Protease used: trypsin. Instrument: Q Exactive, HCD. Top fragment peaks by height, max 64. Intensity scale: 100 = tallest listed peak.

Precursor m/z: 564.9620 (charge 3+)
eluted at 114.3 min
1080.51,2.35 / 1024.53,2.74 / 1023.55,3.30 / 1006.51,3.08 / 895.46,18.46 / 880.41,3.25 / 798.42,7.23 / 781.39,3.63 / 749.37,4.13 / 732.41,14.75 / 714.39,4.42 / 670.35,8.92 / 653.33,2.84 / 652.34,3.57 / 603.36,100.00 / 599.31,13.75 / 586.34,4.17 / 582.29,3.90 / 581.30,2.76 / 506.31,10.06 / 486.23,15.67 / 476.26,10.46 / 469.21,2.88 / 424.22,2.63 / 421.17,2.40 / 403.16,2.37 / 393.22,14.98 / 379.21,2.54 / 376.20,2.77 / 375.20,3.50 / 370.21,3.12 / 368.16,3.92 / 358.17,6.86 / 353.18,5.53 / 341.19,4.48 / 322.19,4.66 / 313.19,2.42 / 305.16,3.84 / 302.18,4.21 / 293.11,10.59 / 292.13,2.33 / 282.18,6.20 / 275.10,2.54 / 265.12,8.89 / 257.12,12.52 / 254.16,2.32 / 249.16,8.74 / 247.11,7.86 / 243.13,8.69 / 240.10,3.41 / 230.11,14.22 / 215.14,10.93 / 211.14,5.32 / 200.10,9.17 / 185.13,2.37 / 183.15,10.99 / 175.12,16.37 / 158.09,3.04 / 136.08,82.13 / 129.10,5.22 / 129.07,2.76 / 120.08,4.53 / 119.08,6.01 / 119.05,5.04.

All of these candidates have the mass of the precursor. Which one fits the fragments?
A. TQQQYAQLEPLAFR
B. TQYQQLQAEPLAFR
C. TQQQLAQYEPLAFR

The answer is C, TQQQLAQYEPLAFR. Ion matches (b and y): 10 for A, 8 for B and 14 for C.

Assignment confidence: 0.99
Fragment assignments:
* 120.08 = immonium F
* 136.08 = immonium Y
* 158.09 = y1-NH3
* 175.12 = y1
* 183.15 = PL-CO internal
* 185.13 = LA internal
* 200.10 = AQ internal
* 211.14 = PL internal
* 230.11 = b2
* 257.12 = QQ internal
* 265.12 = YE-CO internal
* 275.10 = YE-H2O internal
* 282.18 = PLA internal
* 292.13 = QY internal
* 293.11 = YE internal
* 302.18 = y5++
* 305.16 = y2-NH3
* 313.19 = QLA internal
* 322.19 = y2
* 358.17 = b3
* 370.21 = QQL internal
* 376.20 = y3-NH3
* 393.22 = y3
* 403.16 = QYE-H2O internal
* 421.17 = QYE internal
* 469.21 = b4-NH3
* 486.23 = b4
* 506.31 = y4
* 581.30 = b5-H2O
* 582.29 = b5-NH3
* 586.34 = y5-NH3
* 599.31 = b5
* 603.36 = y5
* 652.34 = b6-H2O
* 653.33 = b6-NH3
* 670.35 = b6
* 714.39 = y6-H2O
* 732.41 = y6
* 781.39 = b7-NH3
* 798.42 = b7
* 895.46 = y7